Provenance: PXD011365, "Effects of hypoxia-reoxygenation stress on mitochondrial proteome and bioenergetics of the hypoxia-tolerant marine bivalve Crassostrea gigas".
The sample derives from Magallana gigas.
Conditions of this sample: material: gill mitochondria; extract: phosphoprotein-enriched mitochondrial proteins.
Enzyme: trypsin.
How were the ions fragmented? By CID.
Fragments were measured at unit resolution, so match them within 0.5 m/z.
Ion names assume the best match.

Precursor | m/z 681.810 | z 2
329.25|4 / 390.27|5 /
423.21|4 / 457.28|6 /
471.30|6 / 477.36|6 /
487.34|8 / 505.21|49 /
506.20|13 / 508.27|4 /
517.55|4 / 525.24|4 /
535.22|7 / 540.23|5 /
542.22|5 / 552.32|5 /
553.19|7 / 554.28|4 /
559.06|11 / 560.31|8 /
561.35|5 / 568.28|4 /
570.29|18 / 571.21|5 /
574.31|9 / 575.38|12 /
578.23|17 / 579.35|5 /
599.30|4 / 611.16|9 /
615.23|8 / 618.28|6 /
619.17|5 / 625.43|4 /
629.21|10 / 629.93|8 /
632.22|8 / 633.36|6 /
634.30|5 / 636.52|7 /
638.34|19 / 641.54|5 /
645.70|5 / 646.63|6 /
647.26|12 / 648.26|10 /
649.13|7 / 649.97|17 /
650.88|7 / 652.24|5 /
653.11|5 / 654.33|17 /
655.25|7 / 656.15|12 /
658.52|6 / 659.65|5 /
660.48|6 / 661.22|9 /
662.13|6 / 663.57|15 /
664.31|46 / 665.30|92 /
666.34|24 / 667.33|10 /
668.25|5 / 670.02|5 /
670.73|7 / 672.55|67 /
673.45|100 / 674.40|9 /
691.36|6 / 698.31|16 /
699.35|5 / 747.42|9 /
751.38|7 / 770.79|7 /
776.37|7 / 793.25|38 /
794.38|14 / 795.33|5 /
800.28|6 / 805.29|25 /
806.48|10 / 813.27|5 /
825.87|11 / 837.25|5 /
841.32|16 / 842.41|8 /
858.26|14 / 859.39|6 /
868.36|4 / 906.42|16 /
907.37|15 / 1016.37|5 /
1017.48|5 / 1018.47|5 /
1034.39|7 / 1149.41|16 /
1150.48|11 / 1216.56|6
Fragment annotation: 505.21 y4 | 665.30 y5 | 793.25 y6 | 906.42 y7 | 1034.39 y8 | 1149.41 y9 | 575.38 y9^2 | 632.22 y10^2 | 329.25 b3 | 457.28 b4 | 570.29 b5 | 698.31 b6 | 858.26 b7 | 1216.56 b10 | 647.26 y5-18 | 776.37 y6-17 | 1016.37 y8-18 | 552.32 b5-18 | 553.19 b5-17 | 841.32 b7-17 | 542.22 a5 | 672.55 precursor-18^2 | 506.20 y4 M+1 | 571.21 b5 M+1 | 666.34 y5 M+1 | 699.35 b6 M+1 | 794.38 y6 M+1 | 842.41 b7-17 M+1 | 859.39 b7 M+1 | 1150.48 y9 M+1
Assignment: VNDQLQC[Carbamidomethyl]PTC[Carbamidomethyl]K (confidence 99%)
Formula: C54H91N17O20S2
Monoisotopic mass: 1361.6068 Da
Explained intensity: 43%
Cleavages seen: 8 of 10
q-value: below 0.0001
Precursor neutral mass: 1361.605 Da
Order not fixed by the main ion series: P8-C10